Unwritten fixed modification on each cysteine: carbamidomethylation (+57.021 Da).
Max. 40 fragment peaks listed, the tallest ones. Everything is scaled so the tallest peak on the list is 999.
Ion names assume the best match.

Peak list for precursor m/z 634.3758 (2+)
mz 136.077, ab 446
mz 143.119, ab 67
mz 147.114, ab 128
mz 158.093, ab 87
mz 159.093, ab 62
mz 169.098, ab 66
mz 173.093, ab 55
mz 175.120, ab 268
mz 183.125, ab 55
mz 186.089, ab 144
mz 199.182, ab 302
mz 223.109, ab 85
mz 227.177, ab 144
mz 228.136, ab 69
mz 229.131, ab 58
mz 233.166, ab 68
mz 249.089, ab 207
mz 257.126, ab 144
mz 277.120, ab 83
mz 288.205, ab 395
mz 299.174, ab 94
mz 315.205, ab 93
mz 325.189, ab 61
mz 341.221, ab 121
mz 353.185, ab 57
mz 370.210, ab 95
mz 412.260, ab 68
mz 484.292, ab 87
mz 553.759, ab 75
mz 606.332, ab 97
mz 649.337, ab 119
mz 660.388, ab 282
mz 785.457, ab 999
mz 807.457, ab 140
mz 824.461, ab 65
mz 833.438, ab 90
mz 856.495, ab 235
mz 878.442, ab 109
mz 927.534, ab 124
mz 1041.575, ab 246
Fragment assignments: y1 = 175.120, y2 = 288.205, y7 = 785.457, y8 = 856.495, y9 = 927.534, y10 = 1041.575, b2 = 227.177, b3 = 341.221, b4 = 412.260, y1-NH3 = 158.093, a2 = 199.182, int. AP = 169.098, int. NA = 186.089, int. LN = 228.136, int. NAA = 257.126, int. LNA = 299.174, int. LNAA = 370.210
Call: LLNAAPALTDIR
Assignment confidence: near certain
PTMs: none | Elemental formula: C56H98N16O17 | Error: +5.9 ppm | Matched intensity: 58% | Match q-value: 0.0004

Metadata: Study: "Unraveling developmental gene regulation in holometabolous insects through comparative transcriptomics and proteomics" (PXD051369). The sample under study is from Bombyx mori. Sample conditions: material: whole animal; time: egg, freshly laid (white); stage: egg. Enzyme: trypsin. Instrument: Orbitrap Exploris 480 (fragmentation by HCD).